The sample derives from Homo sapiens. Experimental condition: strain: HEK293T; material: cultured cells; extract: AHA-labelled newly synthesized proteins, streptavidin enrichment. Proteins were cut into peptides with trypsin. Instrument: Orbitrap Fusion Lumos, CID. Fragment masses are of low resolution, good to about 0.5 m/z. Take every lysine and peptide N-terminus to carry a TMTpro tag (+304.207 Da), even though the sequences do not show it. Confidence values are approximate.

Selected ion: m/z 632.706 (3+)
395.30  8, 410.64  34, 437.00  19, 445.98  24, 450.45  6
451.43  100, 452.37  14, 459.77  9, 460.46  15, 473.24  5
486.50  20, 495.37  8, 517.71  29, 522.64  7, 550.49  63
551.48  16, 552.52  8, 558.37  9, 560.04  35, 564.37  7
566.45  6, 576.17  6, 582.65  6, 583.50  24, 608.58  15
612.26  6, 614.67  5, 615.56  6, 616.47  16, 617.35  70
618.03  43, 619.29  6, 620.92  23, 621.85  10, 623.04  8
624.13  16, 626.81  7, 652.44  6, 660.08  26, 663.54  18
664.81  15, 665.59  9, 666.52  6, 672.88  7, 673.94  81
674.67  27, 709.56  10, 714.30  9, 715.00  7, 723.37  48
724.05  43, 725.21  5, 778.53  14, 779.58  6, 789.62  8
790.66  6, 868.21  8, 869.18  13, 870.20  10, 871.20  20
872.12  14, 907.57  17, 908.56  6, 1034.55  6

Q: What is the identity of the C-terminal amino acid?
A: Lysine [K].

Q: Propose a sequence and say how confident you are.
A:
1. LSFHTVEDLVK (0.99)

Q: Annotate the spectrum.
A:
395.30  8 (b4(2+)), 410.64  34 (n/a), 437.00  19 (b5-H2O(2+)), 445.98  24 (n/a), 450.45  6 (n/a)
451.43  100 (y1), 452.37  14 (y1+i), 459.77  9 (n/a), 460.46  15 (n/a), 473.24  5 (n/a)
486.50  20 (b6-H2O(2+)), 495.37  8 (n/a), 517.71  29 (n/a), 522.64  7 (n/a), 550.49  63 (y2)
551.48  16 (y2+i), 552.52  8 (n/a), 558.37  9 (n/a), 560.04  35 (b7(2+)), 564.37  7 (n/a)
566.45  6 (n/a), 576.17  6 (n/a), 582.65  6 (n/a), 583.50  24 (n/a), 608.58  15 (b8-H2O(2+))
612.26  6 (n/a), 614.67  5 (n/a), 615.56  6 (n/a), 616.47  16 (n/a), 617.35  70 (b8(2+))
618.03  43 (n/a), 619.29  6 (n/a), 620.92  23 (n/a), 621.85  10 (n/a), 623.04  8 (n/a)
624.13  16 (n/a), 626.81  7 (n/a), 652.44  6 (b3), 660.08  26 (n/a), 663.54  18 (y3)
664.81  15 (n/a), 665.59  9 (n/a), 666.52  6 (n/a), 672.88  7 (n/a), 673.94  81 (b9(2+))
674.67  27 (n/a), 709.56  10 (n/a), 714.30  9 (n/a), 715.00  7 (n/a), 723.37  48 (b10(2+))
724.05  43 (n/a), 725.21  5 (n/a), 778.53  14 (y4), 779.58  6 (y4+i), 789.62  8 (b4)
790.66  6 (n/a), 868.21  8 (n/a), 869.18  13 (n/a), 870.20  10 (n/a), 871.20  20 (n/a)
872.12  14 (n/a), 907.57  17 (y5), 908.56  6 (y5+i), 1034.55  6 (n/a)